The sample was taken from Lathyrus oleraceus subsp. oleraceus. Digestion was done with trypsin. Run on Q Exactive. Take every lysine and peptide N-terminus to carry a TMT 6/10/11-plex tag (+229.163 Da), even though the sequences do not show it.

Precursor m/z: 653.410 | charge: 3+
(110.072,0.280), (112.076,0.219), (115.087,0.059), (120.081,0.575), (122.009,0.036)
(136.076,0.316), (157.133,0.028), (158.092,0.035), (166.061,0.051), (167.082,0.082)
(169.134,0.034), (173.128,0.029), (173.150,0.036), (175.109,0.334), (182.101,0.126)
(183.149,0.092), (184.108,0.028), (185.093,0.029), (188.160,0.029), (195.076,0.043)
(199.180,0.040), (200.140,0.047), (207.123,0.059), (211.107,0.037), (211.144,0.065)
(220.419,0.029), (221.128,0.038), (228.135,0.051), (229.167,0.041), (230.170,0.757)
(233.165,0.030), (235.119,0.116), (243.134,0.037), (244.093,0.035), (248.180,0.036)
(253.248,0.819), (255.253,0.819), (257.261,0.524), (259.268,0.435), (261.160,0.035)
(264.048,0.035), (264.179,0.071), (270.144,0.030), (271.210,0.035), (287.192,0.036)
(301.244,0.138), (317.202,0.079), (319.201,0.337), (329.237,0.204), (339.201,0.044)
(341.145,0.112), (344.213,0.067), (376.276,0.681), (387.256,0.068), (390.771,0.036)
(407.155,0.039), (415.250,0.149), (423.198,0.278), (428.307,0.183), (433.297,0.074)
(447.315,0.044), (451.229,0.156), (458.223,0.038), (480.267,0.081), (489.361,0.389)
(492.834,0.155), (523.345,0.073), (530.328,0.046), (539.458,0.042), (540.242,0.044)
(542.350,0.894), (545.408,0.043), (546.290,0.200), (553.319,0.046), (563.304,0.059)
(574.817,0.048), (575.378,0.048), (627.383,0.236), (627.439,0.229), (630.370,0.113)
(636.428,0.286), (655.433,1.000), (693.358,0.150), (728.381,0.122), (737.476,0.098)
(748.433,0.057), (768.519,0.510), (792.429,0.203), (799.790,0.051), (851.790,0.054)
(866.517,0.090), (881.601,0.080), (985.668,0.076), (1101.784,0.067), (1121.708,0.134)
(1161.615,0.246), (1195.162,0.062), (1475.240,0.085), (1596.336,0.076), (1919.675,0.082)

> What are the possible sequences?
VVNLLLPNETFLK
Reliability: 0.99
Other possibilities: none

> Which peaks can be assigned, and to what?
imm. F at 120.081, intact tag at 230.170, a1 at 301.244, b1 at 329.237, internal PNE at 341.145, y1 at 376.276, b2 at 428.307, y2 at 489.361, b3 at 542.350, a4 at 627.439, y3 at 636.428, b4 at 655.433, y4 at 737.476, b5 at 768.519, y5 at 866.517, b6 at 881.601

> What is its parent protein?
LanC-like protein gcl1 (KIW84_052735, A0A9D4WQT3, Pisum sativum), residues 57 to 69.

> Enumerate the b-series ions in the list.
b1, b2, b3, b4, b5 and b6.

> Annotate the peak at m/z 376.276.
What appears at m/z 376.276 is y1, namely the last residue (K), charge 1+.